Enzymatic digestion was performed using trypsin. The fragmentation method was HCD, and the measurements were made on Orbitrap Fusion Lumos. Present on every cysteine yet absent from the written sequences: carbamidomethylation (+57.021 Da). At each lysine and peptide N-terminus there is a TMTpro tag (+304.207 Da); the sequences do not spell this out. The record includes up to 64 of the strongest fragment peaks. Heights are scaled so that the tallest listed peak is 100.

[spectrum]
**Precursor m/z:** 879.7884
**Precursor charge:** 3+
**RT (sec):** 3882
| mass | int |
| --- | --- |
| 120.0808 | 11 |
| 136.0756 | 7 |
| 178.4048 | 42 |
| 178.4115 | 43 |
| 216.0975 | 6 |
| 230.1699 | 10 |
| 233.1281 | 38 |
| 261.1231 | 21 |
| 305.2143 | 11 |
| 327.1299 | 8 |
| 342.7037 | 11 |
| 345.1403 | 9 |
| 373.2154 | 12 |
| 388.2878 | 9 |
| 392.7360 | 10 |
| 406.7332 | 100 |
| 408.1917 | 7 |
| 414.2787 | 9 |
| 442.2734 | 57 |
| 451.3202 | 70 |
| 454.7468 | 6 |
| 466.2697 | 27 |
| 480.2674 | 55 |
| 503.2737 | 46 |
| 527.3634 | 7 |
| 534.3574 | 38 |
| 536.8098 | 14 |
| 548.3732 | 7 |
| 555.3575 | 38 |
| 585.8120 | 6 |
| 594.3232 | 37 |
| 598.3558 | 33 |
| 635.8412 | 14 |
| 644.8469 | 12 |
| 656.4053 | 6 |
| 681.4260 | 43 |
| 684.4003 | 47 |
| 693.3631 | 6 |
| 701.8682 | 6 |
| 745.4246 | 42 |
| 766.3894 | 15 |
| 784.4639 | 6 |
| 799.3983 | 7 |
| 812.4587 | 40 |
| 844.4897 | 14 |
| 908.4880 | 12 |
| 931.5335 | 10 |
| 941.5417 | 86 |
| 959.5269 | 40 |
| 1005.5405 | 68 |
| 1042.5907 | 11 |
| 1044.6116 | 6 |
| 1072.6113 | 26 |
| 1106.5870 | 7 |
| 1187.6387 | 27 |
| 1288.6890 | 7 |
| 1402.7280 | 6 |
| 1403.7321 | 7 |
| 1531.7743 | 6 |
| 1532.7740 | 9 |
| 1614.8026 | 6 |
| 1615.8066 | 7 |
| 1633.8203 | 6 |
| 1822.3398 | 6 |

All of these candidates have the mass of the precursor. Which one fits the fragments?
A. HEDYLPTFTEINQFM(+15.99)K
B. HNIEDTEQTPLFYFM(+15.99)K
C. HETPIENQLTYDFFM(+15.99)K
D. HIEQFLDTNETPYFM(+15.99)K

D. Count of matched b and y ions: 5 for A, 7 for B, 5 for C and 27 for D.

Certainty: 99%
Ions assigned:
y1: 451.3202
y2: 598.3558
y3: 745.4246
y3²⁺: 373.2154
y4: 908.4880
y4²⁺: 454.7468
y5: 1005.5405
y5²⁺: 503.2737
y6: 1106.5870
b1: 442.2734
b2: 555.3575
b3: 684.4003
b3²⁺: 342.7037
b4: 812.4587
b4²⁺: 406.7332
b5: 959.5269
b5²⁺: 480.2674
b6: 1072.6113
b6²⁺: 536.8098
b7: 1187.6387
b7²⁺: 594.3232
b8: 1288.6890
b8²⁺: 644.8469
b9: 1402.7280
b9²⁺: 701.8682
b10: 1531.7743
b10²⁺: 766.3894
y2-CH4SO: 534.3574
y3-CH4SO: 681.4260
y4-CH4SO: 844.4897
y5-CH4SO: 941.5417
y6-CH4SO: 1042.5907
b7-NH3²⁺: 585.8120
b8-H2O²⁺: 635.8412
b11-H2O: 1614.8026
b11-NH3: 1615.8066
a1: 414.2787
a2: 527.3634
a3: 656.4053
a4: 784.4639
a5: 931.5335
a6: 1044.6116
int TN: 216.0975
int PY-CO: 233.1281
int PY: 261.1231
int TNE-H2O: 327.1299
int TNE: 345.1403
int PYF: 408.1917
F immonium: 120.0808
Y immonium: 136.0756
cleaved tag: 305.2143
b9 iso1: 1403.7321
b10 iso1: 1532.7740